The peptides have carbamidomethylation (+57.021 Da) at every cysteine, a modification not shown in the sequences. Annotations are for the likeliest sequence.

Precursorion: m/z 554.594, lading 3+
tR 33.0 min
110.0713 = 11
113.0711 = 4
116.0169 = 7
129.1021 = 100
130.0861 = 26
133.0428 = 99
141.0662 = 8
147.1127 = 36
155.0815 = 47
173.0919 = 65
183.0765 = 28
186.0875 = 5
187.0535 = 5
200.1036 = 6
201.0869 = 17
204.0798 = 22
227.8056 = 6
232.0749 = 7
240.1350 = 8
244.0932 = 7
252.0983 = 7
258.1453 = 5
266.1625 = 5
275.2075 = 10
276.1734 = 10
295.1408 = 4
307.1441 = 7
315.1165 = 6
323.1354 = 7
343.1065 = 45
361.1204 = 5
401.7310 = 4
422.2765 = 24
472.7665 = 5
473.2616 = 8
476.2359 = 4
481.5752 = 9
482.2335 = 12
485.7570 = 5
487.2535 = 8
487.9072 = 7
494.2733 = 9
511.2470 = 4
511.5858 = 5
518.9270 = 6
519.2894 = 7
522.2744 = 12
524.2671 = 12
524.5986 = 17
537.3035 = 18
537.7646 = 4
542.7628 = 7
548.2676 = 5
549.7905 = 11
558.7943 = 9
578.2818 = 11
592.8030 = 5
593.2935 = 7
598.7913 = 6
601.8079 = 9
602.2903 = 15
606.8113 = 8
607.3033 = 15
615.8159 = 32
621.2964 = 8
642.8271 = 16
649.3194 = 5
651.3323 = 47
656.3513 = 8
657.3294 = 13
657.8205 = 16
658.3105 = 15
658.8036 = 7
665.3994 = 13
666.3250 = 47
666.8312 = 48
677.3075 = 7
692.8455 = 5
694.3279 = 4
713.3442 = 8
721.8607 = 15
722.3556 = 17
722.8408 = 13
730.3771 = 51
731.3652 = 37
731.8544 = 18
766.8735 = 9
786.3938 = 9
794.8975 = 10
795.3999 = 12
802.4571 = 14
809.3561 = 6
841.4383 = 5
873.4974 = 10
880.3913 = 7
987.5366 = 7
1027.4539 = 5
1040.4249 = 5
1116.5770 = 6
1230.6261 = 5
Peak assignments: 147.1127: y1 +K; 275.2075: y2 +K; 422.2765: y3 +F; 537.3035: y4 +D; 665.3994: y5 +K; 802.4571: y6 +H; 401.7310: y6^2; 873.4974: y7 +A; 987.5366: y8 +N; 494.2733: y8^2; 1116.5770: y9 +E; 558.7943: y9^2; 1230.6261: y10 +N; 615.8159: y10^2; 651.3323: y11^2 +A; 766.8735: y13^2 +AC; 201.0869: b2 +EA; 361.1204: b3 +C; 129.1021: y1-H2O; 130.0861: y1-NH3; 519.2894: y4-H2O; 485.7570: y8-NH3^2; 549.7905: y9-H2O^2; 606.8113: y10-H2O^2; 607.3033: y10-NH3^2; 642.8271: y11-NH3^2; 722.8408: y12-NH3^2; 183.0765: b2-H2O; 343.1065: b3-H2O; 173.0919: a2; 110.0713: imm H; 133.0428: imm C(cam)
Best candidate: EACANENAHKDFKK
Reliability: almost certain
Also possible: none close
Chemical formula: C69H108N22O24S | Monoisotopic mass: 1660.7628 Da | Protein's organism: Mus musculus | Order not fixed by the main ion series: none

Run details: This sample is of Mus musculus origin. The digest was prepared with trypsin. Which instrument and fragmentation? Orbitrap Exploris 480 and HCD.